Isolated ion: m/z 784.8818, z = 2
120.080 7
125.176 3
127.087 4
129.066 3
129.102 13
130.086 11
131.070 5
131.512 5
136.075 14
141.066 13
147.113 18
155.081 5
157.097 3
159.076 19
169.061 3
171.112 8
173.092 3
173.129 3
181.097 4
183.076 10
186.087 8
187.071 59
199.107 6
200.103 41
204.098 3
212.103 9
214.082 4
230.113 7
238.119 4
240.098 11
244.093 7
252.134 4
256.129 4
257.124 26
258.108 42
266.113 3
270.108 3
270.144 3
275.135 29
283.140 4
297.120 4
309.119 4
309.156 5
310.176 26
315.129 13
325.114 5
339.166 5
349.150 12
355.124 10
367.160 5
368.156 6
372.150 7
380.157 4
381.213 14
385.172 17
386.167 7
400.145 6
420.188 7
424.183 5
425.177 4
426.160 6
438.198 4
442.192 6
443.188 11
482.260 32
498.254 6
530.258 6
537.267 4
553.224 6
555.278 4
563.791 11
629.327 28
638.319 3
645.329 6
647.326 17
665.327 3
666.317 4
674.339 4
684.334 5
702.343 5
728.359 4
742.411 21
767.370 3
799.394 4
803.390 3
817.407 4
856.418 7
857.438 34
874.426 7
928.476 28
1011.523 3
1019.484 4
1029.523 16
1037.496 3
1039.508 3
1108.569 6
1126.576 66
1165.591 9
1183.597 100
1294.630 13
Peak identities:
mz,ion
147.113,y1
310.176,y2
381.213,y3
482.260,y4
629.327,y5
742.411,y6
857.438,y7
928.476,y8
1029.523,y9
1126.576,y10
563.791,y10++
1183.597,y11
187.071,b2
258.108,b3
386.167,b4
443.188,b5
129.102,y1-H2O
130.086,y1-NH3
1108.569,y10-H2O
555.278,y10-NH3++
1165.591,y11-H2O
1294.630,y12-NH3
647.326,y12-H2O++
169.061,b2-H2O
240.098,b3-H2O
368.156,b4-H2O
425.177,b5-H2O
426.160,b5-NH3
159.076,a2
230.113,a3
127.087,internal GP-CO
155.081,internal GP
171.112,internal PT-CO
173.092,internal TA
181.097,internal PT-H2O
186.087,internal QG
199.107,internal PT
200.103,internal AQ
238.119,internal GPT-H2O
252.134,internal PTA-H2O
256.129,internal GPT
257.124,internal AQG
270.144,internal PTA
283.140,internal QGP
315.129,internal DAQ
372.150,internal DAQG
385.172,internal PTAD
498.254,internal PTADL
120.080,imm. F
136.075,imm. Y
Best hit: ADAQGPTADLFTAYK (99%)
Chemical formula: C70H105N17O24; Monoisotopic mass: 1567.7518 Da; Error: -1.8 ppm; Explained intensity: 75%; Precursor neutral mass: 1567.749 Da; Order taken from the database: A1-D2

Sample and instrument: The biological source of the sample is Marchantia polymorpha. The protease used was trypsin. Spectra from Orbitrap Exploris 480, fragmentation method HCD.